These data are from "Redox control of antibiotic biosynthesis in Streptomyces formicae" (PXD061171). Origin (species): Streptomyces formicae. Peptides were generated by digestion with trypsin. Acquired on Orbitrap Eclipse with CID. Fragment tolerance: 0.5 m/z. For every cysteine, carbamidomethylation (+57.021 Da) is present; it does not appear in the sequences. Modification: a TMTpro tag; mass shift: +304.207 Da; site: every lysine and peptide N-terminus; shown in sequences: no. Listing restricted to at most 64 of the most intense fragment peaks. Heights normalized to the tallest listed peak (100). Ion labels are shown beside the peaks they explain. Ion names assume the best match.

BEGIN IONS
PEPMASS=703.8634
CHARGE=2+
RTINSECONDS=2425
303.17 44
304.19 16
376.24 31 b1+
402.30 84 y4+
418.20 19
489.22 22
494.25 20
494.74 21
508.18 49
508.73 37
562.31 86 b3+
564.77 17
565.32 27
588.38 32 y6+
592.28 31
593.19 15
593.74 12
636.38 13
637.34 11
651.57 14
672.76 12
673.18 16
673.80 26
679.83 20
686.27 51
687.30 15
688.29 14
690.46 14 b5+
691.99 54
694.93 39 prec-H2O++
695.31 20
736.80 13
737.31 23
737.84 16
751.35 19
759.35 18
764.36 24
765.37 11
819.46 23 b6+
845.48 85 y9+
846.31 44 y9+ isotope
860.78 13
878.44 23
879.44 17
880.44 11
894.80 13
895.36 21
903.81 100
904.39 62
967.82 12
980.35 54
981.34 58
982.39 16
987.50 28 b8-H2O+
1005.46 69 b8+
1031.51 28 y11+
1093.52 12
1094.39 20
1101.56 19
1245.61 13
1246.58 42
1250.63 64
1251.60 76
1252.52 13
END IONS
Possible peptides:
- AADGAEADAVGR - 90%
Modifications: only the fixed ones | Theoretical neutral mass: 1405.7122 Da | Matched intensity: 29% | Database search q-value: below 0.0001 | Organism: Streptomyces formicae | Neutral mass: 1405.712 Da